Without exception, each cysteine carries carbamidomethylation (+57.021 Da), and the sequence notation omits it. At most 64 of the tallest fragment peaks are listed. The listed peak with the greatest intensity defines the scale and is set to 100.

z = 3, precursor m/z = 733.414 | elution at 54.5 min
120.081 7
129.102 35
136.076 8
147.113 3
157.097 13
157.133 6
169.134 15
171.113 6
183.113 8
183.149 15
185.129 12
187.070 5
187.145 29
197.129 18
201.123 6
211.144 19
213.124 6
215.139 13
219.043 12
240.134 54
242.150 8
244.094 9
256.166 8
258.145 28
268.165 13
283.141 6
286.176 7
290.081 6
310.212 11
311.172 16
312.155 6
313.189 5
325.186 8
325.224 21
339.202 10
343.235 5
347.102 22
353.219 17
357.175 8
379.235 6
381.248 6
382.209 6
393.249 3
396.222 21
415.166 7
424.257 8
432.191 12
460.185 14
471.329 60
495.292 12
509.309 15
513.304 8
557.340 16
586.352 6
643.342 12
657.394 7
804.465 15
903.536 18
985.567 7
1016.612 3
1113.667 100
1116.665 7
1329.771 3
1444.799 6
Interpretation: VTIAALGADCIPIVFADPVKK (fairly high, 90%)
PTMs: only the fixed ones; Chemical formula: C101H168N24O28S; Calculated monoisotopic mass: 2197.2181 Da; Bonds covered: 9 of 20; Protein: Purine nucleoside phosphorylase LACC1 (LACC1, Q8IV20); Observed mass: 2197.220 Da; Order taken from the database: V1-T2, I3-I11, P18-K20
Peak annotations: 147.113: y1 | 471.329: y4 | 586.352: y5 | 657.394: y6 | 804.465: y7 | 903.536: y8 | 1016.612: y9 | 1113.667: y10 | 557.340: y10²⁺ | 201.123: b2 | 129.102: y1-H2O | 183.113: b2-H2O | 242.150: int. ALG | 244.094: int. GAD | 256.166: int. IAA | 268.165: int. TIA-H2O | 286.176: int. TIA | 310.212: int. PIV | 312.155: int. DPV | 313.189: int. AALG | 325.224: int. PVK | 347.102: int. ADC | 357.175: int. LGAD | 460.185: int. ADCI | 643.342: int. PIVFAD | 120.081: Imm-F

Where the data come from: The origin of the sample is Homo sapiens. Precursors were fragmented using HCD.